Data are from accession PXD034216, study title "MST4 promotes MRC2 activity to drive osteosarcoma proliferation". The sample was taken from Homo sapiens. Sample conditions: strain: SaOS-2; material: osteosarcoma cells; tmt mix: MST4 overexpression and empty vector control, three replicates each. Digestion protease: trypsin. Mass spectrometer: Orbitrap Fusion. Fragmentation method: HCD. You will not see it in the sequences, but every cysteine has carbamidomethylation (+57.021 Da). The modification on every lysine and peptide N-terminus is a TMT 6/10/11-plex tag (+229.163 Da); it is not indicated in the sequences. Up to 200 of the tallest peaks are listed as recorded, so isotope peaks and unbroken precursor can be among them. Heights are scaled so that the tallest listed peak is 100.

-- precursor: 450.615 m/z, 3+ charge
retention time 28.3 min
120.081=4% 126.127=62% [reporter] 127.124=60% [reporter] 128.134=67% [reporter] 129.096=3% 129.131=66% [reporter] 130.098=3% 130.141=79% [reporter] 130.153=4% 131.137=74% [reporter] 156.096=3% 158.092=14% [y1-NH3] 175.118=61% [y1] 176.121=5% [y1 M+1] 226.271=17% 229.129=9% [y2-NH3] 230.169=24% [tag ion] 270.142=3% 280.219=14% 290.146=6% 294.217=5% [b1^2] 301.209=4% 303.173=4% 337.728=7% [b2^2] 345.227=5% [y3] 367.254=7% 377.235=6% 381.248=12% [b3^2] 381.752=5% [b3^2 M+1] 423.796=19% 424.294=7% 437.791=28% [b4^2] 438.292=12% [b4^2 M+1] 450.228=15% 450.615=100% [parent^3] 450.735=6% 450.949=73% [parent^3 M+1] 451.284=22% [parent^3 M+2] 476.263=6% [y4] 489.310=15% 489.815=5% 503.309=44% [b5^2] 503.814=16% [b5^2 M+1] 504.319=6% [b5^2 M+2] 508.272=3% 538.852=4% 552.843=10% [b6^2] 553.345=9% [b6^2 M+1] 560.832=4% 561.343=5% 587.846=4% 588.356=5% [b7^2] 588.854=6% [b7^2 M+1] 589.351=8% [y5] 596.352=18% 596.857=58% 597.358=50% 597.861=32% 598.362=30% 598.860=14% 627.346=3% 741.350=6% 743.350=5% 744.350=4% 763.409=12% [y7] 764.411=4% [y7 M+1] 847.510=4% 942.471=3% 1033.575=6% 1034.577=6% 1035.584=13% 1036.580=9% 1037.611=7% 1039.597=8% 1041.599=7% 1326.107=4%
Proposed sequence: KSSLMVAR
Confidence: 99%
Monoisotopic mass: 1348.8266 Da
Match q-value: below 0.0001
From protein: A-kinase anchor protein 8-like (AKAP8L, Q9ULX6)
Protein positions: 520-527
Neutral mass: 1348.823 Da
Residues whose order the peaks leave open: none